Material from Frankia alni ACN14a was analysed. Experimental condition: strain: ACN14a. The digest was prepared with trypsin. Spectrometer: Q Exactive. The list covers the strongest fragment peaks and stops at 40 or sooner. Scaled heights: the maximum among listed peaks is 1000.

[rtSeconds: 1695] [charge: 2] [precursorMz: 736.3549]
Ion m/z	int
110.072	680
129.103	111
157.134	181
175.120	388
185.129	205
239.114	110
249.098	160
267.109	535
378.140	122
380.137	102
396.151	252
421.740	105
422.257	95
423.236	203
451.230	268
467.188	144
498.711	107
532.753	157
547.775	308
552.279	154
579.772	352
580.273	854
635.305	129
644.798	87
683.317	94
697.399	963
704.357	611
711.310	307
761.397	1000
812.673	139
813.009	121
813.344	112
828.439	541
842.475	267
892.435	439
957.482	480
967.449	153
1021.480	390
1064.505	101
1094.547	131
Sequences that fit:
- LAEHEMPGLM(ox)ATR - 99%
Modifications: oxidation on M10
Monoisotopic mass: 1470.6959 Da
Matched intensity: 85%
Cleavages seen: 6 of 12
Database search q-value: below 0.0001
Source protein: Adenosylhomocysteinase (ahcY, Q0RAY6)
Identified fragments: 761.40 is y7, 697.40 is y7-CH4SO, 580.27 is b5, 110.07 is imm H, 704.36 is precursor-CH4SO++, 828.44 is y8-CH4SO, 267.11 is internal EH, 957.48 is y9-CH4SO, 892.44 is y8, 1021.48 is y9, 175.12 is y1, 579.77 is y10++, 547.78 is y10-CH4SO++, 711.31 is b6, 451.23 is b4, 396.15 is internal EHE, 185.13 is b2, 423.24 is a4, 157.13 is a2, 249.10 is internal EH-H2O, 552.28 is a5, 467.19 is internal AEHE, 1094.55 is y10-CH4SO, 378.14 is internal EHE-H2O, 239.11 is internal EH-CO, 683.32 is a6